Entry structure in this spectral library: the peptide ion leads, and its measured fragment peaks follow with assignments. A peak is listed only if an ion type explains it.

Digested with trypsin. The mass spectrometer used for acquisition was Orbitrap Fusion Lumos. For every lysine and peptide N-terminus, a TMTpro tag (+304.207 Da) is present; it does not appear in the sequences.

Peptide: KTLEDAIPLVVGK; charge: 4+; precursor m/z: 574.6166
183.149 : 1025 <int. IP-CO>
211.144 : 1514 <int. IP>
304.208 : 259 <y3++>
310.212 : 695 <int. PLV>
369.262 : 151 <b1++>
419.785 : 312 <b2++>
451.319 : 1126 <y1>
458.810 : 175 <y6++>
476.328 : 573 <b3++>
508.340 : 6016 <y2>
540.847 : 372 <b4++>
598.361 : 5903 <b5++>
607.408 : 3289 <y3>
633.880 : 10000 <b6++>
690.422 : 8169 <b7++>
706.477 : 1159 <y4>
738.948 : 668 <b8++>
795.490 : 759 <b9++>
819.561 : 182 <y5>
916.614 : 264 <y6>
1195.715 : 153 <b5>
1266.753 : 150 <b6>
1379.839 : 140 <b7>
Estimated probability: 99%

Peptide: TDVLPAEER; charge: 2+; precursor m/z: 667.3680
175.118 : 5150 <y1>
298.138 : 1112 <int. PAE>
304.161 : 9390 <y2>
305.214 : 2366 <cleaved tag>
406.261 : 1307 <b1>
521.288 : 6501 <b2>
584.268 : 3783 <y5-NH3>
601.295 : 4745 <y5>
620.357 : 5519 <b3>
658.362 : 1361 <parent-H2O++>
705.442 : 1459 <a4>
714.377 : 2212 <y6>
733.442 : 8499 <b4>
813.446 : 10000 <y7>
901.529 : 1828 <b6>
928.480 : 2702 <y8>
1030.570 : 1986 <b7>
Estimated probability: 99%